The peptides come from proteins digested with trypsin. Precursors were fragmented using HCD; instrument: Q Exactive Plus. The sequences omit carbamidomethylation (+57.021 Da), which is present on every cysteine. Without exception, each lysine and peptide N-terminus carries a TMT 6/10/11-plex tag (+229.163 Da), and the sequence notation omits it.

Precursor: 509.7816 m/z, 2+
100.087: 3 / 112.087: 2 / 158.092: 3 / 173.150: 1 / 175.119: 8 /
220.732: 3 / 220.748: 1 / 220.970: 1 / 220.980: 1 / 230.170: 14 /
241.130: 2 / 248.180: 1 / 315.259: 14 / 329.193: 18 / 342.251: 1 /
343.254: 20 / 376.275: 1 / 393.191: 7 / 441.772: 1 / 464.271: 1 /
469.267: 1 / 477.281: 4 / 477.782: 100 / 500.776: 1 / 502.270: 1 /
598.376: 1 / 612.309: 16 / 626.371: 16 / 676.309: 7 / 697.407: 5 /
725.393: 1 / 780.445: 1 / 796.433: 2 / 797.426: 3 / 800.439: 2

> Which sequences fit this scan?
IPADAM[+15.9949]R
Est. probability: 0.98
Also possible: nothing close

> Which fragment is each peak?
y1 at 175.119 | y3 at 393.191 | y6 at 676.309 | b1 at 343.254 | b4 at 626.371 | b5 at 697.407 | y1-NH3 at 158.092 | y3-CH4SO at 329.193 | y6-CH4SO at 612.309 | b6-CH4SO at 780.445 | a1 at 315.259 | a4 at 598.376 | precursor-CH4SO++ at 477.782 | precursor-H2O++ at 500.776 | imm. R-NH3 at 112.087 | cleaved tag at 230.170

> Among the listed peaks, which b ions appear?
b1, b4 and b5.